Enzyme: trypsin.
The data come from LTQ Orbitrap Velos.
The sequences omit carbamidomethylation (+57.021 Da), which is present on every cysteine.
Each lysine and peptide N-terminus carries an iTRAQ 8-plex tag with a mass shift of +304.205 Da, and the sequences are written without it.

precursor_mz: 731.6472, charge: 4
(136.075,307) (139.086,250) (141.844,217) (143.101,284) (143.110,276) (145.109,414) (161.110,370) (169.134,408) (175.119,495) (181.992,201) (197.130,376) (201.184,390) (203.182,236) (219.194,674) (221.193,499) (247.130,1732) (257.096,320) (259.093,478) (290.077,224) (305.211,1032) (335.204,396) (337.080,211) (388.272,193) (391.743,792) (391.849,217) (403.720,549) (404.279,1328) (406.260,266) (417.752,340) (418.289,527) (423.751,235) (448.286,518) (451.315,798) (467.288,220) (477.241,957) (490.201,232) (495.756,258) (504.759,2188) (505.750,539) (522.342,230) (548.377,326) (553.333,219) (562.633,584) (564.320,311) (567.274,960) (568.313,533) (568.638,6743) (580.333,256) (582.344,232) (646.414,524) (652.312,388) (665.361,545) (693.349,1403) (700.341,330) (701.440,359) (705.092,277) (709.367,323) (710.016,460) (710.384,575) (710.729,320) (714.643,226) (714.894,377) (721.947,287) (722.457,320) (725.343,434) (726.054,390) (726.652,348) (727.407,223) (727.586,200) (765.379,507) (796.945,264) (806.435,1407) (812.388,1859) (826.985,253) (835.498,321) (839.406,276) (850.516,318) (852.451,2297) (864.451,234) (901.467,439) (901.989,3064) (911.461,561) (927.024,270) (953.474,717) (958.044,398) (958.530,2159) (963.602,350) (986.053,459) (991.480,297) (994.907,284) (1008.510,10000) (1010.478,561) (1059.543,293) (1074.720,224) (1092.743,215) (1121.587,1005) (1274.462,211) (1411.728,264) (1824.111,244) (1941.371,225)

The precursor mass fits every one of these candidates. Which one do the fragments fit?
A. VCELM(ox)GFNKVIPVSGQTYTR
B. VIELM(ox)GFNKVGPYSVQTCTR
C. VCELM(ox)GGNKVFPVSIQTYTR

VCELM(ox)GFNKVIPVSGQTYTR (A).

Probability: 99%
Peak identities: imm. Y at 136.08 | internal PV-CO at 169.13 | y1 at 175.12 | internal PV at 197.13 | cleaved tag at 305.21 | b1 at 404.28 | y9-H2O²⁺ at 495.76 | y9²⁺ at 504.76 | b2 at 564.32 | internal NKV at 646.41 | a3 at 665.36 | b3 at 693.35 | b4 at 806.44 | y7 at 812.39 | y12²⁺ at 826.99 | b9²⁺ at 852.45 | b10²⁺ at 901.99 | y8 at 911.46 | b5 at 953.47 | b11²⁺ at 958.53 | y15²⁺ at 986.05 | y9-NH3 at 991.48 | y9 at 1008.51 | b6 at 1010.48 | y10 at 1121.59